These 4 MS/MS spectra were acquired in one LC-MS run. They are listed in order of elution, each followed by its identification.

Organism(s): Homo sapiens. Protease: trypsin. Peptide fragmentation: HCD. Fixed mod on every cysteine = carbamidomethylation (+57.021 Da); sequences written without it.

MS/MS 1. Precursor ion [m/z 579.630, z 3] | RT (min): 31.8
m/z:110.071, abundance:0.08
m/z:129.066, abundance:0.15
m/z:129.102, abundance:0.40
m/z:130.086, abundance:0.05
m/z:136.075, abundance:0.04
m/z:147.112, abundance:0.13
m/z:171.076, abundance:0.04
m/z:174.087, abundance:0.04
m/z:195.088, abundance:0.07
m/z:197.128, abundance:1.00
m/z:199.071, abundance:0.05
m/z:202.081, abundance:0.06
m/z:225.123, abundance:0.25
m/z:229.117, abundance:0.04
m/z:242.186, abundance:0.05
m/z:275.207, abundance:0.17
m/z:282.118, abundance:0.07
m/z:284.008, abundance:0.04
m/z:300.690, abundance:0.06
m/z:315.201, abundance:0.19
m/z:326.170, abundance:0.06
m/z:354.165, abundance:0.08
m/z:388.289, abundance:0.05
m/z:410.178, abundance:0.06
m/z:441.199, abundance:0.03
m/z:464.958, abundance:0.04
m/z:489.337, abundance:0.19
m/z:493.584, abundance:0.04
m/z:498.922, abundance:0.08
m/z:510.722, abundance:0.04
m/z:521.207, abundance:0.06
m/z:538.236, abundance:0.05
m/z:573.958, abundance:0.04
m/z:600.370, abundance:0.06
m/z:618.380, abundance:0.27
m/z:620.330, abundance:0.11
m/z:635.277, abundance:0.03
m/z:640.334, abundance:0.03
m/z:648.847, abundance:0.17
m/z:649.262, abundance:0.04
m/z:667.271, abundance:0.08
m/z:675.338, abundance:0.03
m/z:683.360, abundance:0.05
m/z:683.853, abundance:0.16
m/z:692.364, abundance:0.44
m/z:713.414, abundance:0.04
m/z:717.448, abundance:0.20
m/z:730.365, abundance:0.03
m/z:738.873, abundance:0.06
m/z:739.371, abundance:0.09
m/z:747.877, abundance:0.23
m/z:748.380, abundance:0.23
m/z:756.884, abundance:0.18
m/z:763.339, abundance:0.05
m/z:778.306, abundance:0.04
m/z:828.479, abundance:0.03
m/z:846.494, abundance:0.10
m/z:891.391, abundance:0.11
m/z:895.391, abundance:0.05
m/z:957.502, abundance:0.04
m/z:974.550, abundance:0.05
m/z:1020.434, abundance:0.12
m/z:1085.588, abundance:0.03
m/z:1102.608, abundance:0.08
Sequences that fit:
  [Gln->pyro-Glu]-QIESGHQQEVETLKK, 99%
Matched intensity: 80%
Precursor neutral mass: 1735.868 Da
Peak identities:
m/z:110.071, abundance:0.08, assignment:immonium H
m/z:129.066, abundance:0.15, assignment:n/a
m/z:129.102, abundance:0.40, assignment:y(1)-H2O
m/z:130.086, abundance:0.05, assignment:y(1)-NH3
m/z:136.075, abundance:0.04, assignment:n/a
m/z:147.112, abundance:0.13, assignment:y(1)
m/z:171.076, abundance:0.04, assignment:n/a
m/z:174.087, abundance:0.04, assignment:n/a
m/z:195.088, abundance:0.07, assignment:int(GH)
m/z:197.128, abundance:1.00, assignment:a(2)
m/z:199.071, abundance:0.05, assignment:n/a
m/z:202.081, abundance:0.06, assignment:n/a
m/z:225.123, abundance:0.25, assignment:b(2)
m/z:229.117, abundance:0.04, assignment:int(EV)
m/z:242.186, abundance:0.05, assignment:int(LK)
m/z:275.207, abundance:0.17, assignment:y(2)
m/z:282.118, abundance:0.07, assignment:int(SGH)
m/z:284.008, abundance:0.04, assignment:n/a
m/z:300.690, abundance:0.06, assignment:y(5)-H2O²⁺
m/z:315.201, abundance:0.19, assignment:n/a
m/z:326.170, abundance:0.06, assignment:a(3)
m/z:354.165, abundance:0.08, assignment:b(3)
m/z:388.289, abundance:0.05, assignment:y(3)
m/z:410.178, abundance:0.06, assignment:int(SGHQ)
m/z:441.199, abundance:0.03, assignment:b(4)
m/z:464.958, abundance:0.04, assignment:n/a
m/z:489.337, abundance:0.19, assignment:y(4)
m/z:493.584, abundance:0.04, assignment:n/a
m/z:498.922, abundance:0.08, assignment:n/a
m/z:510.722, abundance:0.04, assignment:b(9)²⁺
m/z:521.207, abundance:0.06, assignment:n/a
m/z:538.236, abundance:0.05, assignment:n/a
m/z:573.958, abundance:0.04, assignment:p-NH3³⁺
m/z:600.370, abundance:0.06, assignment:y(5)-H2O
m/z:618.380, abundance:0.27, assignment:y(5)
m/z:620.330, abundance:0.11, assignment:y(10)²⁺
m/z:635.277, abundance:0.03, assignment:b(6)
m/z:640.334, abundance:0.03, assignment:y(11)-NH3²⁺
m/z:648.847, abundance:0.17, assignment:y(11)²⁺
m/z:649.262, abundance:0.04, assignment:n/a
m/z:667.271, abundance:0.08, assignment:n/a
m/z:675.338, abundance:0.03, assignment:n/a
m/z:683.360, abundance:0.05, assignment:y(12)-H2O²⁺
m/z:683.853, abundance:0.16, assignment:y(12)-NH3²⁺
m/z:692.364, abundance:0.44, assignment:y(12)²⁺
m/z:713.414, abundance:0.04, assignment:n/a
m/z:717.448, abundance:0.20, assignment:y(6)
m/z:730.365, abundance:0.03, assignment:n/a
m/z:738.873, abundance:0.06, assignment:n/a
m/z:739.371, abundance:0.09, assignment:n/a
m/z:747.877, abundance:0.23, assignment:y(13)-H2O²⁺
m/z:748.380, abundance:0.23, assignment:y(13)-H2O²⁺ isotope
m/z:756.884, abundance:0.18, assignment:y(13)²⁺
m/z:763.339, abundance:0.05, assignment:b(7)
m/z:778.306, abundance:0.04, assignment:n/a
m/z:828.479, abundance:0.03, assignment:y(7)-H2O
m/z:846.494, abundance:0.10, assignment:y(7)
m/z:891.391, abundance:0.11, assignment:b(8)
m/z:895.391, abundance:0.05, assignment:n/a
m/z:957.502, abundance:0.04, assignment:n/a
m/z:974.550, abundance:0.05, assignment:y(8)
m/z:1020.434, abundance:0.12, assignment:b(9)
m/z:1085.588, abundance:0.03, assignment:y(9)-NH3
m/z:1102.608, abundance:0.08, assignment:y(9)

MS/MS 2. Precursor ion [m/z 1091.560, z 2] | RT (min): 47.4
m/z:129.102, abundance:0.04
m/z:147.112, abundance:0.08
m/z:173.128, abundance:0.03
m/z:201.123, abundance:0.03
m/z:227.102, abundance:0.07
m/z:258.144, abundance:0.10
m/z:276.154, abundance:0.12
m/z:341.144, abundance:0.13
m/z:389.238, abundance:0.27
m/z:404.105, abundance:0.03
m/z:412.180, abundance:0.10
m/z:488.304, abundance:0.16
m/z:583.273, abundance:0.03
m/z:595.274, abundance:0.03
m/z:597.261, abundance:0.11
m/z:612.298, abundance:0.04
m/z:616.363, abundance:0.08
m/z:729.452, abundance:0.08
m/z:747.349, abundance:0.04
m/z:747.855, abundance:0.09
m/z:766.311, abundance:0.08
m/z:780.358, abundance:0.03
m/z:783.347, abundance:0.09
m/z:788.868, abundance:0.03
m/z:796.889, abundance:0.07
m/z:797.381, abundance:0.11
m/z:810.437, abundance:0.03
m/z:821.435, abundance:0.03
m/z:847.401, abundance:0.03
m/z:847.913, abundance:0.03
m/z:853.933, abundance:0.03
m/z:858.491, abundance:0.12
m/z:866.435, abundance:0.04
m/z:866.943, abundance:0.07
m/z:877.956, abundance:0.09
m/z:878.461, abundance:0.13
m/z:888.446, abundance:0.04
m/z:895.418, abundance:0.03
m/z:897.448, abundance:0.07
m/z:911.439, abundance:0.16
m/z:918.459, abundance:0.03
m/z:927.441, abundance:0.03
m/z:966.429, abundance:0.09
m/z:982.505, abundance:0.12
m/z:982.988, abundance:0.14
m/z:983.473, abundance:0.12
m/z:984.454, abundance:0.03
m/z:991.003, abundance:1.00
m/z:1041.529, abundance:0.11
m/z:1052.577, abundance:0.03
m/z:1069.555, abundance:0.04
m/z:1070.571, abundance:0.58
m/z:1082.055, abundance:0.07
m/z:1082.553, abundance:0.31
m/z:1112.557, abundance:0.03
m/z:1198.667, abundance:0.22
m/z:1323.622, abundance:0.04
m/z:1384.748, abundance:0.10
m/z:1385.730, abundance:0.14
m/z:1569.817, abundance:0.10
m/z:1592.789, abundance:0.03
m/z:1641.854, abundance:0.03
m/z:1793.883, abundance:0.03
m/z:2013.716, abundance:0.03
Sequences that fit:
  VTPENAGQWKPDELQVLEK via the M+1 peak, 90%
Matched intensity: 75%
Precursor neutral mass: 2181.105 Da (M+1 peak)
Peak identities:
m/z:129.102, abundance:0.04, assignment:y(1)-H2O
m/z:147.112, abundance:0.08, assignment:y(1)
m/z:173.128, abundance:0.03, assignment:a(2)
m/z:201.123, abundance:0.03, assignment:b(2)
m/z:227.102, abundance:0.07, assignment:int(PE)
m/z:258.144, abundance:0.10, assignment:y(2)-H2O
m/z:276.154, abundance:0.12, assignment:y(2)
m/z:341.144, abundance:0.13, assignment:int(PEN)
m/z:389.238, abundance:0.27, assignment:y(3)
m/z:404.105, abundance:0.03, assignment:n/a
m/z:412.180, abundance:0.10, assignment:int(PENA)
m/z:488.304, abundance:0.16, assignment:y(4)
m/z:583.273, abundance:0.03, assignment:int(PDELQ)
m/z:595.274, abundance:0.03, assignment:b(6)-NH3
m/z:597.261, abundance:0.11, assignment:int(PENAGQ)
m/z:612.298, abundance:0.04, assignment:b(6)
m/z:616.363, abundance:0.08, assignment:y(5)
m/z:729.452, abundance:0.08, assignment:y(6)
m/z:747.349, abundance:0.04, assignment:n/a
m/z:747.855, abundance:0.09, assignment:n/a
m/z:766.311, abundance:0.08, assignment:n/a
m/z:780.358, abundance:0.03, assignment:b(8)-NH3
m/z:783.347, abundance:0.09, assignment:n/a
m/z:788.868, abundance:0.03, assignment:n/a
m/z:796.889, abundance:0.07, assignment:n/a
m/z:797.381, abundance:0.11, assignment:b(8)
m/z:810.437, abundance:0.03, assignment:n/a
m/z:821.435, abundance:0.03, assignment:n/a
m/z:847.401, abundance:0.03, assignment:b(15)²⁺
m/z:847.913, abundance:0.03, assignment:n/a
m/z:853.933, abundance:0.03, assignment:n/a
m/z:858.491, abundance:0.12, assignment:y(7)
m/z:866.435, abundance:0.04, assignment:n/a
m/z:866.943, abundance:0.07, assignment:n/a
m/z:877.956, abundance:0.09, assignment:y(15)²⁺
m/z:878.461, abundance:0.13, assignment:y(15)²⁺ isotope
m/z:888.446, abundance:0.04, assignment:b(16)-NH3²⁺
m/z:895.418, abundance:0.03, assignment:n/a
m/z:897.448, abundance:0.07, assignment:n/a
m/z:911.439, abundance:0.16, assignment:n/a
m/z:918.459, abundance:0.03, assignment:n/a
m/z:927.441, abundance:0.03, assignment:n/a
m/z:966.429, abundance:0.09, assignment:b(9)-NH3
m/z:982.505, abundance:0.12, assignment:y(17)-NH3²⁺
m/z:982.988, abundance:0.14, assignment:n/a
m/z:983.473, abundance:0.12, assignment:n/a
m/z:984.454, abundance:0.03, assignment:n/a
m/z:991.003, abundance:1.00, assignment:y(17)²⁺
m/z:1041.529, abundance:0.11, assignment:y(18)²⁺
m/z:1052.577, abundance:0.03, assignment:y(9)-H2O
m/z:1069.555, abundance:0.04, assignment:n/a
m/z:1070.571, abundance:0.58, assignment:y(9)
m/z:1082.055, abundance:0.07, assignment:p-H2O²⁺
m/z:1082.553, abundance:0.31, assignment:p-NH3²⁺
m/z:1112.557, abundance:0.03, assignment:n/a
m/z:1198.667, abundance:0.22, assignment:y(10)
m/z:1323.622, abundance:0.04, assignment:b(12)
m/z:1384.748, abundance:0.10, assignment:y(11)
m/z:1385.730, abundance:0.14, assignment:n/a
m/z:1569.817, abundance:0.10, assignment:y(13)
m/z:1592.789, abundance:0.03, assignment:n/a
m/z:1641.854, abundance:0.03, assignment:n/a
m/z:1793.883, abundance:0.03, assignment:n/a
m/z:2013.716, abundance:0.03, assignment:n/a

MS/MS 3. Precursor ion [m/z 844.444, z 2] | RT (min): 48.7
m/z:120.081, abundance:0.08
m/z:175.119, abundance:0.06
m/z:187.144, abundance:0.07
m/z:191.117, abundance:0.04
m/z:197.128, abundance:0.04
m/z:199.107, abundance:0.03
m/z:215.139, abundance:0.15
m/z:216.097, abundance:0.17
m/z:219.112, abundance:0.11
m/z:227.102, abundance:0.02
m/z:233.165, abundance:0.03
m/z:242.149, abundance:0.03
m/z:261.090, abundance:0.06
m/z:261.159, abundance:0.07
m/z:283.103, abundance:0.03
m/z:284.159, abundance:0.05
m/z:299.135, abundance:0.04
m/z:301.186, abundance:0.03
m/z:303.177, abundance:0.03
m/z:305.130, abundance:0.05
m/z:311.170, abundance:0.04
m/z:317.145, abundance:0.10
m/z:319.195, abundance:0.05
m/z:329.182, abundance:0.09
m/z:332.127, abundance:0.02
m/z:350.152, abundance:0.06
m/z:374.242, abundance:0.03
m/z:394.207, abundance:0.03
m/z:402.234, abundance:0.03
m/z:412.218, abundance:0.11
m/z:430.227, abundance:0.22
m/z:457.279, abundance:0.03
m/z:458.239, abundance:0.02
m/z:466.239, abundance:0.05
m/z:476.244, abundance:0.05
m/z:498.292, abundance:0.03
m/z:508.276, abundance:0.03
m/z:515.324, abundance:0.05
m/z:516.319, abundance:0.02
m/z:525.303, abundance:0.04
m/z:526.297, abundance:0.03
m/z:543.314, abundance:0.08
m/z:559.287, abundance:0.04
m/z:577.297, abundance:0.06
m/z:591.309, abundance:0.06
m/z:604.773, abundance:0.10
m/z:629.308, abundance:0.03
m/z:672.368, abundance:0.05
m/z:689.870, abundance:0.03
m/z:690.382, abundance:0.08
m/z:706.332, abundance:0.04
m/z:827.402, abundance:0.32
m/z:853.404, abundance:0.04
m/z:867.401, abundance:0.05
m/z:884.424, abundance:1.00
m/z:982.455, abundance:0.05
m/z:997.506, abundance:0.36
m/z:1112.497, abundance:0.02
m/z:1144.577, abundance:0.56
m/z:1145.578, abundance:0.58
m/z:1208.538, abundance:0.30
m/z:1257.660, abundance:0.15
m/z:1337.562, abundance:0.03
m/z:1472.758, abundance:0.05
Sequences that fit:
  ITSQIFIGPTYYQR via the M+1 peak, 90%
Matched intensity: 76%
Precursor neutral mass: 1686.873 Da (M+1 peak)
Peak identities:
m/z:120.081, abundance:0.08, assignment:immonium F
m/z:175.119, abundance:0.06, assignment:y(1)
m/z:187.144, abundance:0.07, assignment:a(2)
m/z:191.117, abundance:0.04, assignment:n/a
m/z:197.128, abundance:0.04, assignment:b(2)-H2O
m/z:199.107, abundance:0.03, assignment:int(PT)
m/z:215.139, abundance:0.15, assignment:b(2)
m/z:216.097, abundance:0.17, assignment:int(SQ)
m/z:219.112, abundance:0.11, assignment:n/a
m/z:227.102, abundance:0.02, assignment:n/a
m/z:233.165, abundance:0.03, assignment:int(IF-CO)
m/z:242.149, abundance:0.03, assignment:int(QI)
m/z:261.090, abundance:0.06, assignment:n/a
m/z:261.159, abundance:0.07, assignment:int(IF)
m/z:283.103, abundance:0.03, assignment:n/a
m/z:284.159, abundance:0.05, assignment:b(3)-H2O
m/z:299.135, abundance:0.04, assignment:int(TSQ-H2O)
m/z:301.186, abundance:0.03, assignment:n/a
m/z:303.177, abundance:0.03, assignment:y(2)
m/z:305.130, abundance:0.05, assignment:n/a
m/z:311.170, abundance:0.04, assignment:int(SQI-H2O)
m/z:317.145, abundance:0.10, assignment:int(TSQ)
m/z:319.195, abundance:0.05, assignment:n/a
m/z:329.182, abundance:0.09, assignment:int(SQI)
m/z:332.127, abundance:0.02, assignment:n/a
m/z:350.152, abundance:0.06, assignment:n/a
m/z:374.242, abundance:0.03, assignment:int(IFI)
m/z:394.207, abundance:0.03, assignment:n/a
m/z:402.234, abundance:0.03, assignment:a(4)
m/z:412.218, abundance:0.11, assignment:b(4)-H2O
m/z:430.227, abundance:0.22, assignment:b(4)
m/z:457.279, abundance:0.03, assignment:n/a
m/z:458.239, abundance:0.02, assignment:n/a
m/z:466.239, abundance:0.05, assignment:y(3)
m/z:476.244, abundance:0.05, assignment:n/a
m/z:498.292, abundance:0.03, assignment:n/a
m/z:508.276, abundance:0.03, assignment:n/a
m/z:515.324, abundance:0.05, assignment:n/a
m/z:516.319, abundance:0.02, assignment:n/a
m/z:525.303, abundance:0.04, assignment:b(5)-H2O
m/z:526.297, abundance:0.03, assignment:n/a
m/z:543.314, abundance:0.08, assignment:b(5)
m/z:559.287, abundance:0.04, assignment:n/a
m/z:577.297, abundance:0.06, assignment:n/a
m/z:591.309, abundance:0.06, assignment:n/a
m/z:604.773, abundance:0.10, assignment:n/a
m/z:629.308, abundance:0.03, assignment:y(4)
m/z:672.368, abundance:0.05, assignment:b(6)-H2O
m/z:689.870, abundance:0.03, assignment:n/a
m/z:690.382, abundance:0.08, assignment:b(6)
m/z:706.332, abundance:0.04, assignment:n/a
m/z:827.402, abundance:0.32, assignment:y(6)
m/z:853.404, abundance:0.04, assignment:n/a
m/z:867.401, abundance:0.05, assignment:y(7)-NH3
m/z:884.424, abundance:1.00, assignment:y(7)
m/z:982.455, abundance:0.05, assignment:n/a
m/z:997.506, abundance:0.36, assignment:y(8)
m/z:1112.497, abundance:0.02, assignment:n/a
m/z:1144.577, abundance:0.56, assignment:y(9)
m/z:1145.578, abundance:0.58, assignment:y(9) isotope
m/z:1208.538, abundance:0.30, assignment:n/a
m/z:1257.660, abundance:0.15, assignment:y(10)
m/z:1337.562, abundance:0.03, assignment:n/a
m/z:1472.758, abundance:0.05, assignment:y(12)

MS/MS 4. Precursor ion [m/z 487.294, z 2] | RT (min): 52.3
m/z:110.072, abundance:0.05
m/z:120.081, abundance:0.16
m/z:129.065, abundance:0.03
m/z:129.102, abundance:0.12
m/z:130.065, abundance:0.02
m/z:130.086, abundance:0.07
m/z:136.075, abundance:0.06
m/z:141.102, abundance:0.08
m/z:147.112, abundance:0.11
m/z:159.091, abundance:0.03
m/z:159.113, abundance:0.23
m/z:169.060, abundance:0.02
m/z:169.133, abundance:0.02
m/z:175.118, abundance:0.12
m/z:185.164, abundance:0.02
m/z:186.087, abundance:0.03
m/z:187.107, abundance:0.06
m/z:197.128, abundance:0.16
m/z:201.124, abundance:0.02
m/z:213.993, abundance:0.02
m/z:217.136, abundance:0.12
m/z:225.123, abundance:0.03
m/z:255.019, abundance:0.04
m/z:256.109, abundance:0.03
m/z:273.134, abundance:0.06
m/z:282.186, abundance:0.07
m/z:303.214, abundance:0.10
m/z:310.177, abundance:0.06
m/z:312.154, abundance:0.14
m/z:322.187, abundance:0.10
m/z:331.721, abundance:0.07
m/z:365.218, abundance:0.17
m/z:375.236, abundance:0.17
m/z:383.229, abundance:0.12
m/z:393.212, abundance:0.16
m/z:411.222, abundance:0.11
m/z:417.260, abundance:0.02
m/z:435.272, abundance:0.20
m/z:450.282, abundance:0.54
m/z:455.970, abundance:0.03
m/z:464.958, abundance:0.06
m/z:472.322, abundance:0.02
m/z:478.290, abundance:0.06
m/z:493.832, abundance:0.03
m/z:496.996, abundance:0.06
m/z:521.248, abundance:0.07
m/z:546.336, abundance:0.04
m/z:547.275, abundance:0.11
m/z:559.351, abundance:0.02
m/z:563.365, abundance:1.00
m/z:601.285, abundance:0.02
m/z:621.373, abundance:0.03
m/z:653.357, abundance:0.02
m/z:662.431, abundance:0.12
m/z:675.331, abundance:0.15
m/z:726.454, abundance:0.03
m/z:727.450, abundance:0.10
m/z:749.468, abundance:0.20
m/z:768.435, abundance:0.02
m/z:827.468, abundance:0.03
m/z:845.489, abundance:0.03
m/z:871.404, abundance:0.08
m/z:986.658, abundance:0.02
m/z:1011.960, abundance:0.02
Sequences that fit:
  [Gln->pyro-Glu]-QLSVLFRK, 99%
Matched intensity: 64%
Precursor neutral mass: 972.573 Da
Peak identities:
m/z:110.072, abundance:0.05, assignment:n/a
m/z:120.081, abundance:0.16, assignment:immonium F
m/z:129.065, abundance:0.03, assignment:n/a
m/z:129.102, abundance:0.12, assignment:y(1)-H2O
m/z:130.065, abundance:0.02, assignment:n/a
m/z:130.086, abundance:0.07, assignment:y(1)-NH3
m/z:136.075, abundance:0.06, assignment:n/a
m/z:141.102, abundance:0.08, assignment:n/a
m/z:147.112, abundance:0.11, assignment:y(1)
m/z:159.091, abundance:0.03, assignment:n/a
m/z:159.113, abundance:0.23, assignment:int(SV-CO)
m/z:169.060, abundance:0.02, assignment:n/a
m/z:169.133, abundance:0.02, assignment:n/a
m/z:175.118, abundance:0.12, assignment:n/a
m/z:185.164, abundance:0.02, assignment:n/a
m/z:186.087, abundance:0.03, assignment:n/a
m/z:187.107, abundance:0.06, assignment:int(SV)
m/z:197.128, abundance:0.16, assignment:a(2)
m/z:201.124, abundance:0.02, assignment:int(LS)
m/z:213.993, abundance:0.02, assignment:n/a
m/z:217.136, abundance:0.12, assignment:n/a
m/z:225.123, abundance:0.03, assignment:b(2)
m/z:255.019, abundance:0.04, assignment:n/a
m/z:256.109, abundance:0.03, assignment:n/a
m/z:273.134, abundance:0.06, assignment:n/a
m/z:282.186, abundance:0.07, assignment:y(4)²⁺
m/z:303.214, abundance:0.10, assignment:y(2)
m/z:310.177, abundance:0.06, assignment:n/a
m/z:312.154, abundance:0.14, assignment:b(3)
m/z:322.187, abundance:0.10, assignment:n/a
m/z:331.721, abundance:0.07, assignment:y(5)²⁺
m/z:365.218, abundance:0.17, assignment:n/a
m/z:375.236, abundance:0.17, assignment:y(6)²⁺
m/z:383.229, abundance:0.12, assignment:a(4)
m/z:393.212, abundance:0.16, assignment:b(4)-H2O
m/z:411.222, abundance:0.11, assignment:b(4)
m/z:417.260, abundance:0.02, assignment:int(LFR)
m/z:435.272, abundance:0.20, assignment:n/a
m/z:450.282, abundance:0.54, assignment:y(3)
m/z:455.970, abundance:0.03, assignment:n/a
m/z:464.958, abundance:0.06, assignment:n/a
m/z:472.322, abundance:0.02, assignment:n/a
m/z:478.290, abundance:0.06, assignment:p-H2O²⁺
m/z:493.832, abundance:0.03, assignment:n/a
m/z:496.996, abundance:0.06, assignment:n/a
m/z:521.248, abundance:0.07, assignment:n/a
m/z:546.336, abundance:0.04, assignment:y(4)-NH3
m/z:547.275, abundance:0.11, assignment:n/a
m/z:559.351, abundance:0.02, assignment:n/a
m/z:563.365, abundance:1.00, assignment:y(4)
m/z:601.285, abundance:0.02, assignment:n/a
m/z:621.373, abundance:0.03, assignment:n/a
m/z:653.357, abundance:0.02, assignment:b(6)-H2O
m/z:662.431, abundance:0.12, assignment:y(5)
m/z:675.331, abundance:0.15, assignment:n/a
m/z:726.454, abundance:0.03, assignment:n/a
m/z:727.450, abundance:0.10, assignment:n/a
m/z:749.468, abundance:0.20, assignment:y(6)
m/z:768.435, abundance:0.02, assignment:n/a
m/z:827.468, abundance:0.03, assignment:b(7)
m/z:845.489, abundance:0.03, assignment:n/a
m/z:871.404, abundance:0.08, assignment:n/a
m/z:986.658, abundance:0.02, assignment:n/a
m/z:1011.960, abundance:0.02, assignment:n/a